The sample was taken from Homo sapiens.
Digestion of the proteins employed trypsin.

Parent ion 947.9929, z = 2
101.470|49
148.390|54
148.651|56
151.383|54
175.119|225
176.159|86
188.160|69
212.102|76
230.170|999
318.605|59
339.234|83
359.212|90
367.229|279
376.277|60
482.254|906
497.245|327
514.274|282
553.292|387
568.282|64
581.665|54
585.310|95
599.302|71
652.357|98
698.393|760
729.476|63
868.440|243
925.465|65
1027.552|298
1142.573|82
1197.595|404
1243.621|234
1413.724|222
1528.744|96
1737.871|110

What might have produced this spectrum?
1) (+229.16)-HDAVTDTIDIAPNQR	0.99

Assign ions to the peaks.
175.119 y1, 514.274 y4, 585.310 y5, 698.393 y6, 1027.552 y9, 1142.573 y10, 1243.621 y11, 1413.724 y13, 1528.744 y14, 367.229 b1, 482.254 b2, 553.292 b3, 652.357 b4, 868.440 b6, 1197.595 b9, 599.302 b9²⁺, 497.245 y4-NH3, 568.282 y5-NH3, 339.234 a1, 212.102 PN internal, 230.170 whole tag